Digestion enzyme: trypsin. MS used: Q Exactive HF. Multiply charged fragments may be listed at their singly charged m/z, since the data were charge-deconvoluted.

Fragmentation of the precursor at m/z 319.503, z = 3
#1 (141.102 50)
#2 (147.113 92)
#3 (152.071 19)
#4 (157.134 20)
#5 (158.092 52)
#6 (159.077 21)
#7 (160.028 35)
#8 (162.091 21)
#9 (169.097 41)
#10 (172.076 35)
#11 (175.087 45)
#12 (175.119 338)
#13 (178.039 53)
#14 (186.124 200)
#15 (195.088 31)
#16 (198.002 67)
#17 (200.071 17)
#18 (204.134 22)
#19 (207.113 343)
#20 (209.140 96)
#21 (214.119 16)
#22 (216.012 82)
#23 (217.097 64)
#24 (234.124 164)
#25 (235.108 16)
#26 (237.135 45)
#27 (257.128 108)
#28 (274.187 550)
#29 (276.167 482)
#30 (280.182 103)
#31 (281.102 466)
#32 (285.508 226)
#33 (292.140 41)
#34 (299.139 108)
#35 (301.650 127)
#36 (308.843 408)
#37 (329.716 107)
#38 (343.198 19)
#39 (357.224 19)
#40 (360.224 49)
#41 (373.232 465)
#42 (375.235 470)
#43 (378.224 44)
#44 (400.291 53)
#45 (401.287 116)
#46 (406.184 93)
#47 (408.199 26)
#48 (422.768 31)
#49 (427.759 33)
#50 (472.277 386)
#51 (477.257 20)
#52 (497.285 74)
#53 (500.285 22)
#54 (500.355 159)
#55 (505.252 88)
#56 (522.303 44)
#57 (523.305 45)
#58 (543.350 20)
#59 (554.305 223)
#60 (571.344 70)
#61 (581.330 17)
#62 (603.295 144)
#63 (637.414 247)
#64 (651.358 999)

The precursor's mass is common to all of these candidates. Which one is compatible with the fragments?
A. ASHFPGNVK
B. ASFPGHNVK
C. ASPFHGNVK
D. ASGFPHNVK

Best fit: B
The counts of b and y ions that match are 4 for A, 7 for B, 5 for C and 5 for D.

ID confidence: 0.99
Fragment matches: 651.358 y6; 554.305 y5; 299.139 b6++; 147.113 y1; 497.285 y4; 360.224 y3; 159.077 b2; 343.198 y3-NH3